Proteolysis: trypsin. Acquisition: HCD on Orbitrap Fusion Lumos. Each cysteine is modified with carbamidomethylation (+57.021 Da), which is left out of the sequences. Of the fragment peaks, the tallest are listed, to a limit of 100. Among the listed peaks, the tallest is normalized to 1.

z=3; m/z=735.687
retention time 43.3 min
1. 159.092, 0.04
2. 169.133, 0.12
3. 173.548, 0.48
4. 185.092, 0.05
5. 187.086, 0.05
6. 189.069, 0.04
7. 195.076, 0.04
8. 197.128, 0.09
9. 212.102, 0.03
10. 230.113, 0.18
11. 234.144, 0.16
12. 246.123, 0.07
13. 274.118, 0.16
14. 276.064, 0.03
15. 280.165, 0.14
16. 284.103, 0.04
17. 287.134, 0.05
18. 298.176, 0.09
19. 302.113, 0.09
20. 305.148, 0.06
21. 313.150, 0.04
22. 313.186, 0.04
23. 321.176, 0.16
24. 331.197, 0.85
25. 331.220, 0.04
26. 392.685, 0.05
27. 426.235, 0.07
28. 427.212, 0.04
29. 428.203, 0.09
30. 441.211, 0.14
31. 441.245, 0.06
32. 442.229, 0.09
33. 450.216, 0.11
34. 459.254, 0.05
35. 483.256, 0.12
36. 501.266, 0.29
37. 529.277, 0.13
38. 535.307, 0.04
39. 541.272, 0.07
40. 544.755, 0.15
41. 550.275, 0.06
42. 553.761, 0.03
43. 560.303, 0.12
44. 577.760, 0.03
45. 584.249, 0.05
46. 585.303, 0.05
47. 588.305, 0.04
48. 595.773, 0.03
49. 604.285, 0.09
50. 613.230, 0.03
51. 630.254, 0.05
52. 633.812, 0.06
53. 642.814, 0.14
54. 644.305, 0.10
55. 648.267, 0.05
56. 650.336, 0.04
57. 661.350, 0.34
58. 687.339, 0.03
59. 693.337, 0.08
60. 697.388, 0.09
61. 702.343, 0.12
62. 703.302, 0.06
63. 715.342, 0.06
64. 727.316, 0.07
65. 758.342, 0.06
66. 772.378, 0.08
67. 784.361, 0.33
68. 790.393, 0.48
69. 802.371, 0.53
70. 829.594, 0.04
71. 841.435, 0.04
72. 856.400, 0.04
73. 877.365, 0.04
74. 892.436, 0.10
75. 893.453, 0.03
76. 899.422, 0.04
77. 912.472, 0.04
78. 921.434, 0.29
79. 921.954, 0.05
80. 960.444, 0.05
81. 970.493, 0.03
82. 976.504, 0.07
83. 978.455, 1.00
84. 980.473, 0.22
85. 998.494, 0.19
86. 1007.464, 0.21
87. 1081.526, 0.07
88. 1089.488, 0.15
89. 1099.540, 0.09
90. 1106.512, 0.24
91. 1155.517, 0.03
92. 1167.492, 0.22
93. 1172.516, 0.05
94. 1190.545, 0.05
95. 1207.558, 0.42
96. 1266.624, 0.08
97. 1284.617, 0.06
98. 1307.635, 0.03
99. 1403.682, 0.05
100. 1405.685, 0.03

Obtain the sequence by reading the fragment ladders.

The precursor appears at m/z 735.687 with charge 3+; its neutral mass is 2204.039 Da.

y series from the C-terminal end, starting value H2O + H+ (19.018):
y2 234.144: +215.126 = maybe K + S; order not shown
y3 331.197: +97.053 = P
y4 459.254: +128.057 = Q
y5 560.303: +101.049 = T
y6 661.350: +101.047 = T
y7 790.393: +129.043 = E
y8 921.434: +131.041 = M
y9 978.455: +57.021 = G
y10 1106.512: +128.057 = Q
y11 1207.558: +101.046 = T
y13 1403.682: +196.124 = maybe P + V; order not shown
Gap between the last y ion and the whole peptide (MH+): 801.36 = a stretch that the mass alone does not identify

b fragments, read from the N-terminus, starting with one proton (1.007):
b2 302.113: +301.106 = maybe D + W; order not shown
b4 529.277: +227.164 = maybe K + V; order not shown
b5 644.305: +115.028 = D
b7 802.371: +158.066 = maybe A + S, or G + T; order not shown
b8 899.422: +97.051 = P
b9 998.494: +99.072 = V
b10 1099.540: +101.046 = T
b12 1284.617: +185.077 = maybe A + N, or G + Q; order not shown

Sequence with mass gaps: <gap 301.106><gap 227.164>D<gap 158.066>PVTQGMETTQP<gap 215.126>.

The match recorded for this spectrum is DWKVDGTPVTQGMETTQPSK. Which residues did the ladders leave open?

Gap 301.106 -> DW (301.106)
Gap 227.164 -> KV (227.163)
Gap 158.066 -> GT (158.069)
Gap 215.126 -> SK (215.127)
Peptide mass: 2204.042 Da (calculated).

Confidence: firm
Peak assignments: imm W (159.09) | PV-CO internal (169.13) | PS internal (185.09) | GM internal (189.07) | PV internal (197.13) | TQ-H2O internal (212.10) | TQ internal (230.11) | y(2) (234.14) | a(2) (274.12) | TPV-H2O internal (280.17) | b(2)-H2O (284.10) | TQG internal (287.13) | TPV internal (298.18) | b(2) (302.11) | QPS internal (313.15) | y(3)-H2O (313.19) | y(3) (331.20) | b(7)-H2O++ (392.69) | PVTQ internal (426.24) | b(8)-H2O++ (441.21) | y(4)-H2O (441.25) | y(4)-NH3 (442.23) | b(8)++ (450.22) | y(4) (459.25) | PVTQG internal (483.26) | b(4) (529.28) | b(10)-H2O++ (541.27) | y(10)-H2O++ (544.76) | b(10)++ (550.28) | y(10)++ (553.76) | y(5) (560.30) | y(11)-NH3++ (595.77) | y(11)++ (604.29) | b(12)-H2O++ (633.81) | b(12)++ (642.81) | b(5) (644.31) | y(6) (661.35) | y(13)-H2O++ (693.34) | y(13)++ (702.34) | y(7)-H2O (772.38) | b(7)-H2O (784.36) | y(7) (790.39) | b(7) (802.37) | b(8) (899.42) | y(8) (921.43) | y(9)-H2O (960.44) | a(9) (970.49) | y(9) (978.46) | b(9) (998.49) | b(10)-H2O (1081.53) | y(10)-NH3 (1089.49) | b(10) (1099.54) | y(10) (1106.51) | y(11)-NH3 (1190.55) | y(11) (1207.56) | b(12) (1284.62) | y(13) (1403.68)